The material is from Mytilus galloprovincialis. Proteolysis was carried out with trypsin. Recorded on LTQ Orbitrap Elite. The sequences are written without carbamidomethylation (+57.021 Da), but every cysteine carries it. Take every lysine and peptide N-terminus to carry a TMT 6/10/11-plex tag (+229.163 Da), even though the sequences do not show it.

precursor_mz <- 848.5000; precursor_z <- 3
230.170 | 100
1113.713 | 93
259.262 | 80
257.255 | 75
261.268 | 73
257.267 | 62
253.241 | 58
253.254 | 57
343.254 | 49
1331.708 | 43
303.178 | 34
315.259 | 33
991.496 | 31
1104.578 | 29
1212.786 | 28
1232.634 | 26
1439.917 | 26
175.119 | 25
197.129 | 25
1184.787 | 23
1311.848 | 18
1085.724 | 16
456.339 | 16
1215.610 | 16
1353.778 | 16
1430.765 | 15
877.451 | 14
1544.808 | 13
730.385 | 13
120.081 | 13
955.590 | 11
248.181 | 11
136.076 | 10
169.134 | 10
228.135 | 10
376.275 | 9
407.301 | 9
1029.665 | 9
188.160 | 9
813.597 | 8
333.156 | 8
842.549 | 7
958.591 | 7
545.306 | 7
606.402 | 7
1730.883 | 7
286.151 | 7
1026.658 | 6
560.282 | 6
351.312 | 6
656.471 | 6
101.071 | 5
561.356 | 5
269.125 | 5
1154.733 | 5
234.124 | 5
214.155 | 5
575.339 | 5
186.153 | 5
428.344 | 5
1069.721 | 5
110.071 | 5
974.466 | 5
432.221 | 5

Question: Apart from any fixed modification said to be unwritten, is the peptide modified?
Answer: No, there is none to report.

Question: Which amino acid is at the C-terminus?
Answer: R, that is, arginine.

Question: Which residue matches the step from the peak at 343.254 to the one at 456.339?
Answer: Here the gap is 113.085, a match for leucine or isoleucine (L/I) with its residue mass of 113.084.

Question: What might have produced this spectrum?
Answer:
#1 LIKWNVVQINFGQIEQR (prob. 99%)

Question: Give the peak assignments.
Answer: y1 (175.12), y2 (303.18), y3 (432.22), y4 (545.31), y6 (730.39), y7 (877.45), y8 (991.50), y9 (1104.58), y10 (1232.63), y11 (1331.71), y12 (1430.77), y13 (1544.81), y14 (1730.88), b1 (343.25), b2 (456.34), b3 (813.60), b3++ (407.30), b5 (1113.71), b6 (1212.79), b7 (1311.85), b8 (1439.92), y2-NH3 (286.15), y8-NH3 (974.47), y10-NH3 (1215.61), a1 (315.26), a2 (428.34), a5 (1085.72), a6 (1184.79), internal VQ (228.14), internal FGQ (333.16), immonium Q (101.07), immonium F (120.08), whole tag (230.17)

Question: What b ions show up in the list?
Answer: b1, b2, b3, b5, b6, b7 and b8.

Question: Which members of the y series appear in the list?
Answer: y1, y2, y3, y4, y6, y7, y8, y9, y10, y11, y12, y13 and y14.